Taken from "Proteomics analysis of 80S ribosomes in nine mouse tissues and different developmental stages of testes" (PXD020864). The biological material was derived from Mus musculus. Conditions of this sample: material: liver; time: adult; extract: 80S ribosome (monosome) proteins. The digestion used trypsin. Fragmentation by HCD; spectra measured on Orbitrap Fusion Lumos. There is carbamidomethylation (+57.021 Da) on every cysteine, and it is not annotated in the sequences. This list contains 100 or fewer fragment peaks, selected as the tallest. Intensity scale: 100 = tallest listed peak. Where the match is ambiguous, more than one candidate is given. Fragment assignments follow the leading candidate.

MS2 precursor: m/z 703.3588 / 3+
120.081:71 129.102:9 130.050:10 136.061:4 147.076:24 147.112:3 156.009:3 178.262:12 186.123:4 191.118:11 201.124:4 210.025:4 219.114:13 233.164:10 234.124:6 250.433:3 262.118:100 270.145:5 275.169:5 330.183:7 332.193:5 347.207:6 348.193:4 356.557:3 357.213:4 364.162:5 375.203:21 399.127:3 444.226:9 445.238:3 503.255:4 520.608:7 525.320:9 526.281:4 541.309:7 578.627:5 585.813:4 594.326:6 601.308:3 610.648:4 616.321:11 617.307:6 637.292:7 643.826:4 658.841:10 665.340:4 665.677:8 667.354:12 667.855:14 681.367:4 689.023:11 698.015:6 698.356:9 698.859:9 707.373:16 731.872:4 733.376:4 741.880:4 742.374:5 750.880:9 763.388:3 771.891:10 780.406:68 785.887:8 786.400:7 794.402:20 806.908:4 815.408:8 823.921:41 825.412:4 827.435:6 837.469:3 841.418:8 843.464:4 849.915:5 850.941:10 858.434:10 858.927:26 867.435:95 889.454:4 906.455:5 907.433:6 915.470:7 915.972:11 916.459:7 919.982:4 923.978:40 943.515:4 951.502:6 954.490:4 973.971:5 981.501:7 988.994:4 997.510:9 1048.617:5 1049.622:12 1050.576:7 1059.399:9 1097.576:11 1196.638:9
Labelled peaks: F immonium 120.08, y1-NH3 130.05, y1 147.08, int. GK 186.12, int. LS 201.12, a2 234.12, b2 262.12, y2 275.17, int. FLS-H2O 330.18, y3 332.19, a3 347.21, int. FLS 348.19, int. PEH 364.16, b3 375.20, b4-H2O 444.23, y5 503.26, y16^3 578.63, y17^3 616.32, y6 617.31, y12-NH3^2 658.84, y18^3 665.34, y18^3 13C 665.68, y12^2 667.35, y12^2 13C 667.86, y13^2 731.87, int. PEHVNR 733.38, y14-NH3^2 771.89, y14^2 780.41, b14-H2O^2 794.40, y15-NH3^2 815.41, y15^2 823.92, y8 827.44, y16-H2O^2 858.43, y16-NH3^2 858.93, y16^2 867.44, y17-NH3^2 915.47, y17-NH3^2 13C 915.97, y17^2 923.98, b18^2 981.50, y18-NH3^2 988.99, y18^2 997.51, y10 1097.58, y11 1196.64
Putative peptide: [+43.0058]-AFLSSPEHVNRPINGNGKQ 85%
Modifications: carbamylation on the N-terminus
Chemical formula: C90H142N30O29
Calculated monoisotopic mass: 2107.0559 Da
Error: -0.6 ppm
Explained intensity: 68%
Order taken from the database: N10-R11, P12-I13, G15-N16